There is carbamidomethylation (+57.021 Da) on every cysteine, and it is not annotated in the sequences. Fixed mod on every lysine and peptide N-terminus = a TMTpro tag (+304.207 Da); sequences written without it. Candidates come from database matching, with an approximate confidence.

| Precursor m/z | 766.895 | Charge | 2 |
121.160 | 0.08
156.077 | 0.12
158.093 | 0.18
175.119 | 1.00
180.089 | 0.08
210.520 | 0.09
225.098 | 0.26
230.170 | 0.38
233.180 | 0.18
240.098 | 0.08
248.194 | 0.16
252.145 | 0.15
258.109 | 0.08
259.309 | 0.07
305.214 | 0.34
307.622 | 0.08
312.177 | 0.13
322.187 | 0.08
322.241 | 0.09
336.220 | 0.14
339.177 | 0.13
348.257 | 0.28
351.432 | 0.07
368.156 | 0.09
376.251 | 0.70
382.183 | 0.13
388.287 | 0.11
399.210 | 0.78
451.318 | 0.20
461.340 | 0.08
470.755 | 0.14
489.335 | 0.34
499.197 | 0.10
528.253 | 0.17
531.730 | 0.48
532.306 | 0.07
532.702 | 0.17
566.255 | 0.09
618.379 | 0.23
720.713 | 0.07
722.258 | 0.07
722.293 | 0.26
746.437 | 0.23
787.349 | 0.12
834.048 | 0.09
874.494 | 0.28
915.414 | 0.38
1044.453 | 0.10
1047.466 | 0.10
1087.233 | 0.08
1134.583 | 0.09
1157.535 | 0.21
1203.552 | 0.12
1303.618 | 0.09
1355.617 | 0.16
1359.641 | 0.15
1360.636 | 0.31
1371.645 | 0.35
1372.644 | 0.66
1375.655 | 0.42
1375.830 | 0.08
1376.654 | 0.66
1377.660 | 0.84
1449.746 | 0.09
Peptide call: ALEQQMESHR
Confidence in the match: almost certain, 99%
Also possible: none
Modifications: only the fixed ones
Elemental formula: C57[13C]7H106N18[15N]2O21S
Calculated mass: 1531.7738 Da
Share of listed intensity explained: 41%
Bonds covered: 9 of 9
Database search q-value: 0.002
Species: Rattus norvegicus
Order not fixed by the main ion series: none
Annotation: y1-NH3+ = 158.093, y1+ = 175.119, whole tag = 305.214, y2+ = 312.177, a1+ = 348.257, b1+ = 376.251, y3-NH3+ = 382.183, y3+ = 399.210, a2+ = 461.340, b2+ = 489.335, y4+ = 528.253, b3+ = 618.379, b4+ = 746.437, y6+ = 787.349, b5+ = 874.494, y7+ = 915.414, y8+ = 1044.453, b7+ = 1134.583, y9+ = 1157.535

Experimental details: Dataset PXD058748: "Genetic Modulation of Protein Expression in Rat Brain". The sample was sourced from Rattus norvegicus. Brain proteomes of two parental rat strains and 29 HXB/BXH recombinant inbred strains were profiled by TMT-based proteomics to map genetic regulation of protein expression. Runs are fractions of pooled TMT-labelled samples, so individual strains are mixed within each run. Experimental condition: material: whole brain. Peptides were produced with trypsin as the protease. Acquisition: HCD on Orbitrap Fusion.